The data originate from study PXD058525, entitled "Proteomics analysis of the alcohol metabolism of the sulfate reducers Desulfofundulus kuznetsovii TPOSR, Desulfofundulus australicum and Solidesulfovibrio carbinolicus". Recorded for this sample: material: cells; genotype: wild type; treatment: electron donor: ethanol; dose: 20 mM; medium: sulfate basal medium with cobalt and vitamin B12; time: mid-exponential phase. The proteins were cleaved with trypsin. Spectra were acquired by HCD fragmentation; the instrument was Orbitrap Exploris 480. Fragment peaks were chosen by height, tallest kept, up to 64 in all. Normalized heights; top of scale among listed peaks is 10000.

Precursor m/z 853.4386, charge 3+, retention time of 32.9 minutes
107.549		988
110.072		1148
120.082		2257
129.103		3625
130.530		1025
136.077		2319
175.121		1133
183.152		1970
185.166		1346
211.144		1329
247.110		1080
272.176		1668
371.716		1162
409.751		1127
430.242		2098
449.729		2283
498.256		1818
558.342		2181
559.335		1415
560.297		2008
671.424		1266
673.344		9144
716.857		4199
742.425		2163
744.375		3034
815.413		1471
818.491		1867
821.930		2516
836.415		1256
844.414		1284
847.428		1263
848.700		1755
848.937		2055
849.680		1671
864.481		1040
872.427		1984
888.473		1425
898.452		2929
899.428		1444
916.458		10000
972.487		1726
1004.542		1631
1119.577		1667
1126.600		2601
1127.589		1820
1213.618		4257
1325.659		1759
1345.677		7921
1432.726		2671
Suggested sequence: RPDLFDATPLSPEDADFLKGTPR
Probability: 99%
Competing matches: n/a
PTMs: none | Chemical formula: C114H176N30O37 | Calculated mass: 2557.2813 Da | Error: +5.0 ppm | Share of listed intensity explained: 70% | Backbone bonds with an ion: 13 of 22 | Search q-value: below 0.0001 | Protein: tRNA (guanine-N(1)-)-methyltransferase (trmD, A0A4P6HHH4)
Annotated peaks: 120.082 is imm. F, 175.121 is y1, 183.152 is int PL-28, 211.144 is int PL, 272.176 is y2, 409.751 is y7^2, 430.242 is y4, 449.729 is b8-18^2, 498.256 is b9-18^2, 558.342 is y5, 560.297 is y10^2, 671.424 is y6, 673.344 is y12^2, 716.857 is y13^2, 744.375 is b6, 815.413 is b7, 818.491 is y7, 821.930 is y15^2, 847.428 is prec-18^3, 898.452 is b8-18, 899.428 is b8-17, 916.458 is b8, 1004.542 is y9, 1119.577 is y10, 1126.600 is b10, 1213.618 is b11, 1345.677 is y12, 1432.726 is y13